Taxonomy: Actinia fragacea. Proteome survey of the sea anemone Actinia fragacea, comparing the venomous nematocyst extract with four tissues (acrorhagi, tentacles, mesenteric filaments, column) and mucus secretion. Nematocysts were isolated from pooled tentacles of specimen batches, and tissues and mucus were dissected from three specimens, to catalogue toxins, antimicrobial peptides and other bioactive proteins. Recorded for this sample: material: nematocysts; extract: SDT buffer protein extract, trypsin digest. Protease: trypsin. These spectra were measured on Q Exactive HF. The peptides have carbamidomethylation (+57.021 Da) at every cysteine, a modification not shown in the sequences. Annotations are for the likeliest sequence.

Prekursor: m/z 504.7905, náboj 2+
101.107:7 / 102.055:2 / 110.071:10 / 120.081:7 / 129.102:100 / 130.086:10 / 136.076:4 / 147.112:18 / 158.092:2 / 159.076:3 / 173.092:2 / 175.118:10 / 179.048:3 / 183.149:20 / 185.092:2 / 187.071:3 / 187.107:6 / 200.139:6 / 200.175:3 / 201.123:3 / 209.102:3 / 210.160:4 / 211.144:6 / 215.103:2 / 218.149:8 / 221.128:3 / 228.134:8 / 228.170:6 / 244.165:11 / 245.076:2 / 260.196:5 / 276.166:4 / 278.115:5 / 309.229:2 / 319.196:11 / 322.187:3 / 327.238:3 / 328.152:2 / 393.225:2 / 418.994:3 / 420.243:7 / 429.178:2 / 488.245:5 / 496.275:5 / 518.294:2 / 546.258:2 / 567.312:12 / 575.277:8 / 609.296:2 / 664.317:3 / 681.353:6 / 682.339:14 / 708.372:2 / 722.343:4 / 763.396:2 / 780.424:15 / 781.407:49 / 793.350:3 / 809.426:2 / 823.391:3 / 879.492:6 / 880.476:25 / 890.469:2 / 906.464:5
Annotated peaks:
m/z 147.112: y1 +K
m/z 218.149: y2 +A
m/z 319.196: y3 +T
m/z 420.243: y4 +T
m/z 567.312: y5 +F
m/z 682.339: y6 +D
m/z 781.407: y7 +V
m/z 880.476: y8 +V
m/z 228.170: b2 +KV
m/z 327.238: b3 +V
m/z 129.102: y1-H2O
m/z 130.086: y1-NH3
m/z 200.139: y2-H2O
m/z 201.123: y2-NH3
m/z 763.396: y7-H2O
m/z 210.160: b2-H2O
m/z 211.144: b2-NH3
m/z 309.229: b3-H2O
m/z 101.107: a1
m/z 200.175: a2
m/z 496.275: precursor-NH3²⁺
m/z 173.092: internal-TA
m/z 187.107: internal-VD-CO
m/z 215.103: internal-VD
m/z 120.081: imm F
Candidate: KVVDFTTAK
Certainty: near certain
Also possible: none
Chemical formula: C46H77N11O14 | Calculated mass: 1007.5651 Da | Precursor mass error: +1.3 ppm | Matched intensity: 63% | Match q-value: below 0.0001 | Observed mass: 1007.566 Da | Order not fixed by the main ion series: none
Another precursor seems to contribute: GETFSPSER (2+), giving y1 175.118, b2 187.071, y4 488.245, y5 575.277, y6 722.343, y7 823.391